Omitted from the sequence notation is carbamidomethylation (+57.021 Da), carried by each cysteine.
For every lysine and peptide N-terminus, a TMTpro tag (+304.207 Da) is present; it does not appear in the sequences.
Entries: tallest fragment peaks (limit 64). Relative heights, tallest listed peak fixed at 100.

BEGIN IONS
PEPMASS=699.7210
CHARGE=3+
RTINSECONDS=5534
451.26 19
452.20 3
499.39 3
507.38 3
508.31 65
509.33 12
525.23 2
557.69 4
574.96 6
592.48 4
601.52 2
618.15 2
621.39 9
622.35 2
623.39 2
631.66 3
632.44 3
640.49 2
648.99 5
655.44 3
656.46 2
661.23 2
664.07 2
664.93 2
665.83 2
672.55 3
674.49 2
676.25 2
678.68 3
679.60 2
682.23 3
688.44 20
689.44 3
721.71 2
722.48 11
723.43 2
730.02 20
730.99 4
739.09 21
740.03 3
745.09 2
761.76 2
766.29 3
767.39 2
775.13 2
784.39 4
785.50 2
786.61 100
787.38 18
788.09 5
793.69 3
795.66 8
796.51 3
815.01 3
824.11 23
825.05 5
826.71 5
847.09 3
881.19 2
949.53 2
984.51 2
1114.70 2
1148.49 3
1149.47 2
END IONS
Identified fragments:
- b10-H2O^2+, 786.61
- y2, 508.31
- b11^2+, 824.11
- b9^2+, 739.09
- b9-H2O^2+, 730.02
- b8^2+, 688.44
- y1, 451.26
- y2 M+1, 509.33
- y4, 722.48
- y3, 621.39
- y1 M+1, 452.20
- b3, 766.29
- b6, 1148.49
- y3 M+1, 622.35
- y4 M+1, 723.43
- y6, 949.53
- b6 M+1, 1149.47
- b3 M+1, 767.39
Putative peptide: DWCPWVNITLGK
Estimated confidence: firm
Also possible: n/a
Modifications: only the fixed ones
Molecular formula: C85[13C]14H151N19[15N]4O24S
Calculated monoisotopic mass: 2096.1374 Da
Cleavages seen: 6 of 11
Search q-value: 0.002
Protein match: Zinc finger C3HC-type protein 1 (ZC3HC1, Q86WB0)
Precursor neutral mass: 2096.141 Da
Order taken from the database: D1-C3, P4-V6, N7-I8

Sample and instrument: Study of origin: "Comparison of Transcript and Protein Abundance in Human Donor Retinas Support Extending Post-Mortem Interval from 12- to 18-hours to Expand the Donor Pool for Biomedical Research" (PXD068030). Sample: Homo sapiens. Experimental condition: material: retina (macular punch inferior to fovea); mixed in multiplex: post-mortem interval 12 h and 18 h, 7 donors; fraction: high pH fraction 35% acetonitrile. Digest: trypsin. Fragment spectra were generated by CID and measured on Orbitrap Eclipse. Fragment tolerance: 0.5 m/z.